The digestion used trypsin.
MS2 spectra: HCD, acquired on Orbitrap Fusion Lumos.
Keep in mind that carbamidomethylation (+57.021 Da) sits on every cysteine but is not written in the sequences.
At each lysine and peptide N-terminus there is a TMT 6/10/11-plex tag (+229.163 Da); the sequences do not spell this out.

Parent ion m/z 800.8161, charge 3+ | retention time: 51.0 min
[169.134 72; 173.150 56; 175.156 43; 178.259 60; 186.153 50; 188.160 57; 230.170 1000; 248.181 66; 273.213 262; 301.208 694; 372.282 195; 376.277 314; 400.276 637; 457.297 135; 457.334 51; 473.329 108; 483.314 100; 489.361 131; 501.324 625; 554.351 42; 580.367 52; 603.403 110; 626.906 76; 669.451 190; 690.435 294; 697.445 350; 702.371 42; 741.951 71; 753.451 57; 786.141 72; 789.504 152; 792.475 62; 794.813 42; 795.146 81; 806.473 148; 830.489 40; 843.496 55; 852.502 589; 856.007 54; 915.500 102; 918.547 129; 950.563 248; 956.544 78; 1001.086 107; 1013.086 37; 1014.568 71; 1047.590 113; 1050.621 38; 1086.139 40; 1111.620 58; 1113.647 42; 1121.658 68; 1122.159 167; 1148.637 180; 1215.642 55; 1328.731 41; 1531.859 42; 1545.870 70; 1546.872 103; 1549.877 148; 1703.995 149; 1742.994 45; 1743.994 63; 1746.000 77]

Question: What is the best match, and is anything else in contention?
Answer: AVTPVPTKTEEVSNLK
Match confidence: 99%

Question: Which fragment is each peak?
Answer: 376.277 is y1, 489.361 is y2, 603.403 is y3, 690.435 is y4, 789.504 is y5, 918.547 is y6, 1047.590 is y7, 1148.637 is y8, 753.451 is y9^2, 1703.995 is y11, 852.502 is y11^2, 950.563 is y13^2, 1001.086 is y14^2, 1050.621 is y15^2, 301.208 is b1, 400.276 is b2, 501.324 is b3, 697.445 is b5, 626.906 is b8^2, 741.951 is b10^2, 806.473 is b11^2, 856.007 is b12^2, 956.544 is b14^2, 1013.086 is b15^2, 843.496 is y11-18^2, 483.314 is b3-18, 580.367 is b4-18, 273.213 is a1, 372.282 is a2, 473.329 is a3, 669.451 is a5, 794.813 is precursor-18^3, 795.146 is precursor-17^3, 915.500 is int. PTKTEE, 230.170 is intact tag